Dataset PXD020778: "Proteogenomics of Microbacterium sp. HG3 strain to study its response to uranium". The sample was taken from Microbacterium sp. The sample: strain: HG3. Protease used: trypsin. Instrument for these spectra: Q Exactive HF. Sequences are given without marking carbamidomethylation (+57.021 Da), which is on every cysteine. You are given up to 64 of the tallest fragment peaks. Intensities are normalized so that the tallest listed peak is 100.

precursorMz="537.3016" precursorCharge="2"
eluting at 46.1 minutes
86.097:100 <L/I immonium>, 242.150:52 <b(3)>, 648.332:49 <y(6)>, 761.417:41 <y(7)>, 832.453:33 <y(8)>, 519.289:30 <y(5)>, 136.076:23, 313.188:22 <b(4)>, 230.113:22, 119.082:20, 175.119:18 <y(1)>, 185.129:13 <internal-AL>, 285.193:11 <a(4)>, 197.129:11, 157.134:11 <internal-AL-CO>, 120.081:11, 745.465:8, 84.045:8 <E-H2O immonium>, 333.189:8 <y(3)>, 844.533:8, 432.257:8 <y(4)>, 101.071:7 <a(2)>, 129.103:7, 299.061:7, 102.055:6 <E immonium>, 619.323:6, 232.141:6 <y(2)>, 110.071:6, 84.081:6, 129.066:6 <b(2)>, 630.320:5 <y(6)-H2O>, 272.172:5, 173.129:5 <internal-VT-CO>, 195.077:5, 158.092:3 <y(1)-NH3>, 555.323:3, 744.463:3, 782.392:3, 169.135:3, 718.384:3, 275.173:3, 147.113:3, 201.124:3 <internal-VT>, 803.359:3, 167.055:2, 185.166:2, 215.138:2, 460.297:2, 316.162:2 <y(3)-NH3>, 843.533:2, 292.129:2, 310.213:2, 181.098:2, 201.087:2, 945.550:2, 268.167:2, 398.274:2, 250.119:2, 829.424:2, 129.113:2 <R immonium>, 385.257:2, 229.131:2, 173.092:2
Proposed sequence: GALALESVTGR
Match probability: 90%
Lower-ranked matches: GALALESVSAR (10%)
PTMs: none
Monoisotopic mass: 1072.5877 Da
Explained intensity: 69%
Bonds covered: 9 of 10
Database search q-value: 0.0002